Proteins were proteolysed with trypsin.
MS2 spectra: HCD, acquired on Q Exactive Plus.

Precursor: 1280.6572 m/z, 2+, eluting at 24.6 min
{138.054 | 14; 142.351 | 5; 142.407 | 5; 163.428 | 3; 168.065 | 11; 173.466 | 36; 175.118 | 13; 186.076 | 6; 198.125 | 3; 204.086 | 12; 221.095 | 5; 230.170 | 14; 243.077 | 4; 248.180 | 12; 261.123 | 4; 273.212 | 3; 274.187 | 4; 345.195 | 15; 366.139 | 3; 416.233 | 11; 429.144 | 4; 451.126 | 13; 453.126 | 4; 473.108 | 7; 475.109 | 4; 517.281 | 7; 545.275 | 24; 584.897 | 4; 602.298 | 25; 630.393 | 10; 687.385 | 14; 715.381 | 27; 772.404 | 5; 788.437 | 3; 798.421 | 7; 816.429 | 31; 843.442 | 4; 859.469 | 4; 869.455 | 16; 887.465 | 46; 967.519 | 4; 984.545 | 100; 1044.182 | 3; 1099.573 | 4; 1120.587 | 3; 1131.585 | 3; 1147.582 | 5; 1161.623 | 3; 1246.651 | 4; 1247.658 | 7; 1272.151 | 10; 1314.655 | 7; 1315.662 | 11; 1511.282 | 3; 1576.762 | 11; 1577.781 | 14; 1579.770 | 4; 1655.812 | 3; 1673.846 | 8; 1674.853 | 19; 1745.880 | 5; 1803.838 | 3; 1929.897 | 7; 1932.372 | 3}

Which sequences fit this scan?
(tmt)-DAEGLTAPYVSQDPQETAALVR (confident, 99%)

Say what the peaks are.
| m/z | ion |
|---|---|
| 175.118 | y1 |
| 230.170 | whole tag |
| 261.123 | PY internal |
| 274.187 | y2 |
| 345.195 | b1 |
| 416.233 | b2 |
| 517.281 | a3 |
| 545.275 | b3 |
| 602.298 | b4 |
| 630.393 | y6 |
| 687.385 | a5 |
| 715.381 | b5 |
| 788.437 | a6 |
| 798.421 | b6-H2O |
| 816.429 | b6 |
| 859.469 | a7 |
| 869.455 | b7-H2O |
| 887.465 | b7 |
| 967.519 | y9-NH3 |
| 984.545 | y9 |
| 1099.573 | y10 |
| 1147.582 | b9 |
| 1246.651 | b10 |
| 1272.151 | precursor-NH3^2 |
| 1314.655 | y12 |
| 1315.662 | b11-H2O |
| 1576.762 | b13 |
| 1655.812 | b14-H2O |